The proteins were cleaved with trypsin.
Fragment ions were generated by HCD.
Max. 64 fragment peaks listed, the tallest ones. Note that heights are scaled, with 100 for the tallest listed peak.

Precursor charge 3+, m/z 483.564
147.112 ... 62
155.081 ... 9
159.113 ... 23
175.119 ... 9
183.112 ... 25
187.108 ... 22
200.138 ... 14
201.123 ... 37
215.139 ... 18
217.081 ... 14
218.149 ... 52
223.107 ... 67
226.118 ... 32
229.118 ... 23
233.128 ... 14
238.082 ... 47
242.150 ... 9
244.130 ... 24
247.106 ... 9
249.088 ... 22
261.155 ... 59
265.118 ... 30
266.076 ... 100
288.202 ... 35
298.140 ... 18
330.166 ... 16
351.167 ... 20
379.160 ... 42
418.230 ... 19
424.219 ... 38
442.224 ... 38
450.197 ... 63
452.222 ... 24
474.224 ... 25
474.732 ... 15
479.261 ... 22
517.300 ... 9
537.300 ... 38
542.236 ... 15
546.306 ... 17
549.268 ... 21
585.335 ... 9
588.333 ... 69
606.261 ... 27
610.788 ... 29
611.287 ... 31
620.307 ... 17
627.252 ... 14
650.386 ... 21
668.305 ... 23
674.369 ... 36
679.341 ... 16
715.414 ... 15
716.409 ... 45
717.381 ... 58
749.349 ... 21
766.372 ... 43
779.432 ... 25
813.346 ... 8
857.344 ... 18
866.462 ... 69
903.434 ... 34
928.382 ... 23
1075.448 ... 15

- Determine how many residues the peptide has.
  Number of residues: 13.

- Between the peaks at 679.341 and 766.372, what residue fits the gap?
  Spacing 87.031 -> serine (S), residue mass 87.032.

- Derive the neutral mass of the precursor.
  1447.670 Da, i.e. (m/z − 1.00728) × 3.

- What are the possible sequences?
  IDGPYHSAEAFNK
Posterior probability: 99%

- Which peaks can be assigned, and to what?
  147.11 y1
201.12 a2
229.12 b2
244.13 y2-NH3
261.16 y2
452.22 y8^2+
479.26 y4
610.79 y11^2+
611.29 y11^2+ isotope
668.31 y12^2+
679.34 y6
749.35 y7-NH3
766.37 y7
903.43 y8
Further peaks fit a co-eluting peptide: VSEILYNK (2+), giving b2 187.11, y3 424.22, y4 537.30, y5 650.39, y6 779.43, y7 866.46